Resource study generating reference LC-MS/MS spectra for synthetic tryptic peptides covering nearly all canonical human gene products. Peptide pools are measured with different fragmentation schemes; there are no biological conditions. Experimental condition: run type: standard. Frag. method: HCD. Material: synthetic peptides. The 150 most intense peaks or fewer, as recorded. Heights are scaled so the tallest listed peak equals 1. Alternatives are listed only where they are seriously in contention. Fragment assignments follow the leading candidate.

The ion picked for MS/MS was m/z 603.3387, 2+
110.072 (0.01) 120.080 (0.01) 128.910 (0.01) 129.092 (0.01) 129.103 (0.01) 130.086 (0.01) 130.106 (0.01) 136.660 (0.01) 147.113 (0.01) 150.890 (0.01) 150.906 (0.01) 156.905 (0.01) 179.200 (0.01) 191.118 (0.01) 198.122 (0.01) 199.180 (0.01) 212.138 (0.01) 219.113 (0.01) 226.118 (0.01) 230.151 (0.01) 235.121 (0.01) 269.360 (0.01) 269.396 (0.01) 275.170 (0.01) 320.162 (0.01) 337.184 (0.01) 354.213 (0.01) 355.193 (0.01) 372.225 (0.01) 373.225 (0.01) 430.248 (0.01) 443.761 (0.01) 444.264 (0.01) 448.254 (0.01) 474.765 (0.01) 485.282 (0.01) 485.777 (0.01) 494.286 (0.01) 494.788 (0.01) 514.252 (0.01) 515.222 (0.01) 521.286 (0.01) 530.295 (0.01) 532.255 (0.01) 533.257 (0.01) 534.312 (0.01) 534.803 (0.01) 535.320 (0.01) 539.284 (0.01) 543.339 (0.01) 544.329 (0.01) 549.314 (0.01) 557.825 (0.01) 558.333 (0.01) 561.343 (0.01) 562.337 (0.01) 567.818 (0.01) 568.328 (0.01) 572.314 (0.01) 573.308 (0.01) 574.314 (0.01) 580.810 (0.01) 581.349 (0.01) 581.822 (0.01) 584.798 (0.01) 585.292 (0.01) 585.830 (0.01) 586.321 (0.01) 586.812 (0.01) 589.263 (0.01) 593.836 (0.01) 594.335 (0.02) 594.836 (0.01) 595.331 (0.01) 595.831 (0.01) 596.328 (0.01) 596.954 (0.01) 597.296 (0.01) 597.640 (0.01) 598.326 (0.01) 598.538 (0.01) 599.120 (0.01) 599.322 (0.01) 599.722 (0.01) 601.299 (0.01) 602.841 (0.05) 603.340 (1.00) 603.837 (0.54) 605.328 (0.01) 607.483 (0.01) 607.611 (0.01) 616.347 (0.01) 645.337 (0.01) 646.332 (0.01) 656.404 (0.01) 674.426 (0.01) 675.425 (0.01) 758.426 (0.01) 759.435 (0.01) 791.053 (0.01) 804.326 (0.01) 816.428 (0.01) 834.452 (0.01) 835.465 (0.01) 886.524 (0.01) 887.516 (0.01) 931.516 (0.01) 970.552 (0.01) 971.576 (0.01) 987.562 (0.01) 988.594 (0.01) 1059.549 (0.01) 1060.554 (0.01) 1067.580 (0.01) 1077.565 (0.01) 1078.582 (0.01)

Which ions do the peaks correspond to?
147.11 y1 +K, 275.17 y2 +Q, 372.23 y3 +P, 532.26 y4 +C[+57.0215], 645.34 y5 +L, 758.43 y6 +L, 886.52 y7 +K, 443.76 y7²⁺, 987.56 y8 +T, 494.29 y8²⁺, 567.82 y9²⁺ +F, 219.11 b2 +AF, 320.16 b3 +T, 448.25 b4 +K, 561.34 b5 +L, 674.43 b6 +L, 834.45 b7 +C[+57.0215], 931.52 b8 +P, 1059.55 b9 +Q, 530.30 b9²⁺, 129.10 y1-H2O, 130.09 y1-NH3, 354.21 y3-H2O, 355.19 y3-NH3, 515.22 y4-NH3, 970.55 y8-NH3, 485.28 y8-H2O²⁺, 485.78 y8-NH3²⁺, 430.25 b4-H2O, 543.34 b5-H2O, 656.40 b6-H2O, 816.43 b7-H2O, 521.29 b9-H2O²⁺, 191.12 a2, 594.34 precursor-H2O²⁺, 603.34 precursor²⁺, 198.12 PQ-CO internal, 212.14 TK-H2O internal, 226.12 PQ internal, 230.15 TK internal, 120.08 F immonium, 130.11 y1-H2O+i, 373.23 y3+i, 444.26 y7²⁺+i, 494.79 y8²⁺+i, 533.26 y4+i, 594.84 precursor-H2O²⁺+i, 603.84 precursor²⁺+i, 675.43 b6+i, 759.44 y6+i, 1060.55 b9+i

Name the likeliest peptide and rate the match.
{"AFTKLLC[+57.0215]PQK": 0.99}

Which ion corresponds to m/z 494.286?
The peak at m/z 494.286 is assigned to y8²⁺, which represents the last 8 residues (TKLLCPQK), charge 2+.

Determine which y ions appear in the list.
y1, y2, y3, y4, y5, y6, y7, y8 and y9.

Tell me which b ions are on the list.
b2, b3, b4, b5, b6, b7, b8 and b9.

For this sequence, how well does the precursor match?
Theoretical m/z 603.3392; mass error -0.8 ppm.